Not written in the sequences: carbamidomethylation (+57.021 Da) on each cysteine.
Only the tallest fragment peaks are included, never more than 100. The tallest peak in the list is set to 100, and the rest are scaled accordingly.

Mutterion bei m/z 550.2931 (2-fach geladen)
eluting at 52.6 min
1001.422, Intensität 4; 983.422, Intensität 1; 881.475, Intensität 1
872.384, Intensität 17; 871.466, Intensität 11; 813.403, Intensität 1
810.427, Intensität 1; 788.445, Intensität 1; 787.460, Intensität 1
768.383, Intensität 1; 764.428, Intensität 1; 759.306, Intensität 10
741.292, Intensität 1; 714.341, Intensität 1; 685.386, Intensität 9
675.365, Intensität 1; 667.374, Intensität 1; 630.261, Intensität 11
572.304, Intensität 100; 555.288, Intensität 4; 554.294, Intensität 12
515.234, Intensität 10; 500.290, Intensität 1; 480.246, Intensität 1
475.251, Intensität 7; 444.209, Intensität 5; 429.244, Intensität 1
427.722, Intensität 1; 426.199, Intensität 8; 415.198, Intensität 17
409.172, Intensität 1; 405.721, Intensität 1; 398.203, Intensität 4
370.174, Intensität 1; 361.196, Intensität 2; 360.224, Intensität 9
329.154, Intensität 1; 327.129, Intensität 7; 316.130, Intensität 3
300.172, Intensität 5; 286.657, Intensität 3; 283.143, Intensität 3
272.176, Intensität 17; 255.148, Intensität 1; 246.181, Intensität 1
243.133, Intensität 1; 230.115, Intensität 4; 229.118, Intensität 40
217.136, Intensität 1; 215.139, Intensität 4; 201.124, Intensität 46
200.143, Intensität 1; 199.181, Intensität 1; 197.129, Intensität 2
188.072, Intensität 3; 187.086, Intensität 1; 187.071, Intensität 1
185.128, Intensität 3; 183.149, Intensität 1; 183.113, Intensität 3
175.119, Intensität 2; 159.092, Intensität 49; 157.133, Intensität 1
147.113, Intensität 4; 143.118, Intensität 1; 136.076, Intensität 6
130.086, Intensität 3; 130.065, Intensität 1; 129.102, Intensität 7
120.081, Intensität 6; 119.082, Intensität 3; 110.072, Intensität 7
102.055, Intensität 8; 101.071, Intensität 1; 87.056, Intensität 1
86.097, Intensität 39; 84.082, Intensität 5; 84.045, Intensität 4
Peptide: VEWIPN(deam)NVK (confidence 0.98)
Modifications: deamidation on N6 | Chemical formula: C51H78N12O15 | Monoisotopic mass: 1098.5710 Da | Error: +0.6 ppm | Cleavages seen: 7 of 8
Peaks accounted for:
  84.05 imm. E-H2O
  84.08 imm. K-NH3
  86.10 imm. L/I
  87.06 imm. N
  102.06 imm. E
  129.10 y1-H2O
  130.09 y1-NH3
  147.11 y1
  159.09 imm. W
  201.12 a2
  229.12 b2
  246.18 y2
  272.18 WI-CO internal
  286.66 y5++
  300.17 WI internal
  316.13 EW internal
  327.13 PN(deam)N internal
  360.22 y3
  415.20 b3
  426.20 PN(deam)NV internal
  427.72 y7-NH3++
  475.25 y4
  572.30 y5
  685.39 y6
  871.47 y7

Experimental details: Source species: Homo sapiens. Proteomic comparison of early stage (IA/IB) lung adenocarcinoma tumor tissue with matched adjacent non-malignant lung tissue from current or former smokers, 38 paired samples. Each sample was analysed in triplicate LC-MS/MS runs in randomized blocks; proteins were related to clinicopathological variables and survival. Frozen tissue, N-glycan release, ethanol protein precipitation; urea denaturation, DTT/IAA, Lys-C/trypsin digestion, C18 desalting; nanoAcquity UHPLC with Q Exactive Plus, data-dependent acquisition (top 15), label-free, technical triplicates. Experimental condition: material: lung tissue; clinical group: adjacent non-malignant lung tissue; method: nanoLC-MS/MS, Q Exactive Plus, data-dependent, label-free. MS/MS fragmentation: HCD.